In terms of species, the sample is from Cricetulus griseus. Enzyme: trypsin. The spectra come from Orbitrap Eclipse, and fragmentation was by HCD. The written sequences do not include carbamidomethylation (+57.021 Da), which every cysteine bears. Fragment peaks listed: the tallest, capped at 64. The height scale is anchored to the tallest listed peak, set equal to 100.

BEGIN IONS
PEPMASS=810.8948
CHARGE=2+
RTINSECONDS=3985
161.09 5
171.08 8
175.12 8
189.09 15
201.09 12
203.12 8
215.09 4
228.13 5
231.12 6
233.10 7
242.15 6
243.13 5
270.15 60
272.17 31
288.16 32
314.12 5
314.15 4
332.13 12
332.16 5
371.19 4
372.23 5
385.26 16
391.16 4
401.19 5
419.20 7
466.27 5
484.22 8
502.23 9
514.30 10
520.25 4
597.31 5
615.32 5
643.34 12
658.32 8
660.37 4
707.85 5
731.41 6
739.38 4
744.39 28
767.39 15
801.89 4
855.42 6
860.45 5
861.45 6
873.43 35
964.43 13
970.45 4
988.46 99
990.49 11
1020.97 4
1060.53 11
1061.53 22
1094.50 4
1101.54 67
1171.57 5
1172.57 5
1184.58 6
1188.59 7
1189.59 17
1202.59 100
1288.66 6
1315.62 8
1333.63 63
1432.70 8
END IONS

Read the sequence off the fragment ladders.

Neutral mass 1619.775 Da (precursor m/z 810.8948, 2+).

The y ladder begins at 19.018 (water plus a proton) and is read from the C-terminus:
y1 175.12: +156.10 = R
y2 272.17: +97.05 = P
y3 385.26: +113.09 = L/I
y4 514.30: +129.04 = E
y5 643.34: +129.04 = E
y6 744.39: +101.05 = T
y7 873.43: +129.04 = E
y8 988.46: +115.03 = D
y9 1101.54: +113.08 = L/I
y10 1202.59: +101.05 = T
y11 1333.63: +131.04 = M
y12 1432.70: +99.07 = V
Delta mass, final y ion to intact peptide (MH+): 188.08 = possibly S + T

b series read N-terminus first; origin at a proton (1.007):
b2 189.09: +188.08 = possibly S + T
b3 288.16: +99.07 = V
b4 419.20: +131.04 = M
b5 520.25: +101.05 = T

Partial sequence: <188.08>VMTLDETEELPR. Each L may be isoleucine.

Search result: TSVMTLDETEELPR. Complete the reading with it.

- TS: calculated 188.080, observed 188.08
Peptide mass: 1619.771 Da (calculated).

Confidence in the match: very strong, 99%
Fragment assignments:
| m/z | ion |
|---|---|
| 1202.59 | y10 |
| 988.46 | y8 |
| 1101.54 | y9 |
| 1333.63 | y11 |
| 270.15 | b3-H2O |
| 873.43 | y7 |
| 288.16 | b3 |
| 272.17 | y2 |
| 744.39 | y6 |
| 385.26 | y3 |
| 189.09 | b2 |
| 643.34 | y5 |
| 514.30 | y4 |
| 502.23 | b5-H2O |
| 175.12 | y1 |
| 1315.62 | y11-H2O |
| 171.08 | b2-H2O |
| 1432.70 | y12 |
| 658.32 | y11-H2O^2 |
| 203.12 | int. VM-CO |
| 419.20 | b4 |
| 233.10 | int. MT |
| 1184.58 | y10-H2O |
| 855.42 | y7-H2O |
| 231.12 | int. VM |
| 161.09 | a2 |
| 615.32 | b6-H2O |
| 332.16 | int. VMT |
| 401.19 | b4-H2O |
| 707.85 | y12-H2O^2 |
| 243.13 | int. EL |
| 520.25 | b5 |
| 314.15 | int. VMT-H2O |
| 970.45 | y8-H2O |
| 801.89 | p-H2O^2 |
| 215.09 | int. MT-H2O |
Further peaks fit a co-eluting peptide: EAMVQAEEAAAEITR/2 at m/z 809.89, with b2 201.09, b3 332.13, y6 660.37, y7 731.41, y8 860.45, y10 1060.53, y11 1188.59